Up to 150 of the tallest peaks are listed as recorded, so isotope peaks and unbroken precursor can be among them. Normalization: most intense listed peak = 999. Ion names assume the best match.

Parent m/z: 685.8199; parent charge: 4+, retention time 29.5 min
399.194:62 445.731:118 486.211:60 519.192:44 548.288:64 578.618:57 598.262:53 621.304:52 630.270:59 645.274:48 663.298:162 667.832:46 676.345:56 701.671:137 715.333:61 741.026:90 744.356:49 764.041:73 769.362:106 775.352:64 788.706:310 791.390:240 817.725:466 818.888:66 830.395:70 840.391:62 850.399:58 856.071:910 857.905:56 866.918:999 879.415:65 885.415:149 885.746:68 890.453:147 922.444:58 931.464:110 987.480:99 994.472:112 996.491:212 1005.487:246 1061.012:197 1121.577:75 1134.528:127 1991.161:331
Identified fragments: y6 = 663.298; y7 +K = 791.390; y8 +V = 890.453; y8++ = 445.731; y9 +D = 1005.487; y10 +E = 1134.528; y12++ +SL = 667.832; y16++ = 866.918; y18++ +MK = 996.491; y19++ +E = 1061.012; y22+++ +GSV = 788.706; y23+++ +S = 817.725; y24+++ +D = 856.071; y6-H2O = 645.274; y9-H2O = 987.480; y16-H2O++ = 857.905; y17-NH3++ = 922.444; b13-H2O++ = 630.270
Match: SSDSGSVEMKPTAESLEDVKDENASK
Probability: 0.90
Chemical formula: C110H182N30O49S; Monoisotopic mass: 2739.2393 Da; Mass error: +4.1 ppm; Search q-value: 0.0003; Protein match: Protein SHORT ROOT IN SALT MEDIUM 1 (RSA1, F4IS91); Taxon: Arabidopsis thaliana; Neutral mass: 2739.250 Da

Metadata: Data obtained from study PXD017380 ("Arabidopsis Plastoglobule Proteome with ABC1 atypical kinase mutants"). Sample from Arabidopsis thaliana. The sample: strain: Col-0; time: 2.5 weeks growth; medium: soil, 16 hour photoperiod. The protease used was trypsin. Acquisition instrument: Q Exactive.